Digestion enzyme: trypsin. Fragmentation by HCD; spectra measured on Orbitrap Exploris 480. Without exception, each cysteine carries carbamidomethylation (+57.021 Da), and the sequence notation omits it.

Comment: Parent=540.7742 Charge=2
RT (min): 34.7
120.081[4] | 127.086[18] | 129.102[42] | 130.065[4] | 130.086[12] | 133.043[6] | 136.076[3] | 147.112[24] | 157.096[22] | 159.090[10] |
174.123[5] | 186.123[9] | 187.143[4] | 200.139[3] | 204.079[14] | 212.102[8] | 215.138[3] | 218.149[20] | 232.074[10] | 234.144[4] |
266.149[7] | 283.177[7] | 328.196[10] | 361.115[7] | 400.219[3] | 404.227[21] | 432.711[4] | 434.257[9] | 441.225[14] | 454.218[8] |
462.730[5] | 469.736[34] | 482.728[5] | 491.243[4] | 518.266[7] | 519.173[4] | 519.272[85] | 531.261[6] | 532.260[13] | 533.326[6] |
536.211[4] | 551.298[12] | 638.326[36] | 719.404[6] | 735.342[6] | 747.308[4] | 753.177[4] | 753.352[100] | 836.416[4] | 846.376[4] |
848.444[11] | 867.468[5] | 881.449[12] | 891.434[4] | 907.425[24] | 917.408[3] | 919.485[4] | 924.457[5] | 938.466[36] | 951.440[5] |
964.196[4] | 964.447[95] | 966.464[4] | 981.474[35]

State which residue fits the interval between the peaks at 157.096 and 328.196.
It works out to 171.100, which fits lysine (K) with carbamylation (residue mass 171.101).

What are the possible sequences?
  VGK(carb)DSFWAK (confidence 0.90)

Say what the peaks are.
y6+ at 753.352 | y8-NH3+ at 964.447 | a2+ at 129.102 | y5+ at 638.326 | y8+ at 981.474 | y1+ at 147.112 | y7-NH3+ at 907.425 | b2+ at 157.096 | y3+ at 404.227 | y2+ at 218.149 | prec-NH3++ at 532.260 | y4+ at 551.298 | y1-NH3+ at 130.086 | b3+ at 328.196 | immonium W at 159.090 | y7-NH3++ at 454.218 | y6-H2O+ at 735.342 | y8-NH3++ at 482.728 | y7++ at 462.730 | y7+ at 924.457 | y8++ at 491.243 | b7-NH3+ at 846.376 | immonium F at 120.081 | internal DSFW at 536.211 | b8-NH3+ at 917.408 | y2-H2O+ at 200.139

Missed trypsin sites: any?
None were missed.

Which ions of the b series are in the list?
b2 and b3.

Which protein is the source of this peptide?
Drebrin-like protein (DBNL, Q9UJU6), residues 174 to 182.

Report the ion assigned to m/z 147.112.
m/z 147.112 is due to y1+, that is, the last residue (K), charge 1+.